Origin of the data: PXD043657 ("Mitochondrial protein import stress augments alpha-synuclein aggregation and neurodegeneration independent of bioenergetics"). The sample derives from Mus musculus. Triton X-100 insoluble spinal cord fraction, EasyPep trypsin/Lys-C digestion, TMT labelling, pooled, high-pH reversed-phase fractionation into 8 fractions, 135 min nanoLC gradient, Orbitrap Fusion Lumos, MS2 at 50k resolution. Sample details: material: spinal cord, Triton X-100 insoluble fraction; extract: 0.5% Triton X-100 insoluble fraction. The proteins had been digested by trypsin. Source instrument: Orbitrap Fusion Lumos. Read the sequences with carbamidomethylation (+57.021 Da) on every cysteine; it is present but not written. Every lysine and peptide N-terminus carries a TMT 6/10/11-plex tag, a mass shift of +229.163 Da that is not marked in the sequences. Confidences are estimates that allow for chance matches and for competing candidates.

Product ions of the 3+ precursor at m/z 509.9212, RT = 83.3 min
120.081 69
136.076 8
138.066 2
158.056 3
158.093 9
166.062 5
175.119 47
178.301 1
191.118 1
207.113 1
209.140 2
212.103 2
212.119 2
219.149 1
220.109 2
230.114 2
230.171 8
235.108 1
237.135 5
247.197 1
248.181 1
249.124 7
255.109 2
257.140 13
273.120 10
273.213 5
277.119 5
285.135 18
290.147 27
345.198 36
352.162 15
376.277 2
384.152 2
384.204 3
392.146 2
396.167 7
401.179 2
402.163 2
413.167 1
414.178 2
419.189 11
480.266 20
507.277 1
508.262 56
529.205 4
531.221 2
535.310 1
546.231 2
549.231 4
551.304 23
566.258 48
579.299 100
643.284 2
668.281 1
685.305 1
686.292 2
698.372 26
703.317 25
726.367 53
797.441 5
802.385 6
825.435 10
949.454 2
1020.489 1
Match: DYAFVHFEDR [99%]
Modifications: only the fixed ones | Elemental formula: C68[13C]4H99N16[15N]O20 | Calculated monoisotopic mass: 1526.7357 Da | Precursor mass error: +4.0 ppm | Explained intensity: 94% | Bonds covered: 9 of 9 | Precursor neutral mass: 1526.742 Da | Stretches of unproven order: none
Fragment assignments:
120.081 69 immonium F
136.076 8 immonium Y
138.066 2 unknown
158.056 3 unknown
158.093 9 y1-NH3
166.062 5 unknown
175.119 47 y1
178.301 1 unknown
191.118 1 unknown
207.113 1 int YA-CO
209.140 2 int VH-CO
212.103 2 unknown
212.119 2 unknown
219.149 1 unknown
220.109 2 unknown
230.114 2 unknown
230.171 8 intact tag
235.108 1 int YA
237.135 5 int VH
247.197 1 unknown
248.181 1 unknown
249.124 7 int FE-CO
255.109 2 unknown
257.140 13 int HF-CO
273.120 10 y2-NH3
273.213 5 unknown
277.119 5 int FE
285.135 18 int HF
290.147 27 y2
345.198 36 b1
352.162 15 y5++
376.277 2 unknown
384.152 2 unknown
384.204 3 int FVH
392.146 2 int FED
396.167 7 int HFE-H2O
401.179 2 y3-H2O
402.163 2 y3-NH3
413.167 1 unknown
414.178 2 int HFE
419.189 11 y3
480.266 20 a2
507.277 1 unknown
508.262 56 b2
529.205 4 int HFED
531.221 2 unknown
535.310 1 unknown
546.231 2 unknown
549.231 4 y4-NH3
551.304 23 a3
566.258 48 y4
579.299 100 b3
643.284 2 unknown
668.281 1 unknown
685.305 1 y5-H2O
686.292 2 y5-NH3
698.372 26 a4
703.317 25 y5
726.367 53 b4
797.441 5 a5
802.385 6 y6
825.435 10 b5
949.454 2 y7
1020.489 1 y8